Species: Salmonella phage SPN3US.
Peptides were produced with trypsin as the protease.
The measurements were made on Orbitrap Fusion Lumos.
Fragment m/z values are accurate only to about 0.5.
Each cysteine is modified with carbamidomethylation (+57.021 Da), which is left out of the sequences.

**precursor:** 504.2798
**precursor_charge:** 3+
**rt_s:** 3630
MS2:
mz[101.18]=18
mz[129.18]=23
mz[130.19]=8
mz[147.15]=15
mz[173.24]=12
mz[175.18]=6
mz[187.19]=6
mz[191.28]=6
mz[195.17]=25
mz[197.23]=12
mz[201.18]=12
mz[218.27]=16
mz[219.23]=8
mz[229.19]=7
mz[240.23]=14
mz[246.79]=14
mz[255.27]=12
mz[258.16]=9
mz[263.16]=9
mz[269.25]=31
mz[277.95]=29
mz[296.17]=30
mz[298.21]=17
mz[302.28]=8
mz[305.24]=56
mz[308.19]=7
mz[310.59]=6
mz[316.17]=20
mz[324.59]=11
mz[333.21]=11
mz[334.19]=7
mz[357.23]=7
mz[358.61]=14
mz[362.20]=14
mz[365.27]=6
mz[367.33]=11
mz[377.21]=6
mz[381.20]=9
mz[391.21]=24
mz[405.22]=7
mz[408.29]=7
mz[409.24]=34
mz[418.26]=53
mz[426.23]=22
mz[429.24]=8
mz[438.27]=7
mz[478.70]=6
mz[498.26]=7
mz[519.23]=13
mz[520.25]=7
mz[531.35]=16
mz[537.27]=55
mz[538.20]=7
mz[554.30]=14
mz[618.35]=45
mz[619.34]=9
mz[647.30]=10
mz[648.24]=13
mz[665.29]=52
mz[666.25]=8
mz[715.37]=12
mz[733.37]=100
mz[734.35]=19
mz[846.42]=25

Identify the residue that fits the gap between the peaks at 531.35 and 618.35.
Spacing 87.00 -> serine (S), residue mass 87.03.

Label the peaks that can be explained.
mz,ion
147.15,y1
218.27,y2
305.24,y3
418.26,y4
531.35,y5
618.35,y6
733.37,y7
367.33,y7^2
846.42,y8
195.17,b2
296.17,b3
409.24,b4
537.27,b5
269.25,b5^2
665.29,b6
333.21,b6^2
715.37,y7-H2O
391.21,b4-H2O
519.23,b5-H2O
438.27,b8-H2O^2
647.30,b12^2 or b6-H2O
498.26,parent-H2O^3
538.20,b5 isotope
619.34,y6 isotope
666.25,b6 isotope
734.35,y7 isotope

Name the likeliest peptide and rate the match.
GHTLQQLDSIISAK (very high)

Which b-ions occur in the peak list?
b2, b3, b4, b5 and b6.

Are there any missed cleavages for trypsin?
Count: 0.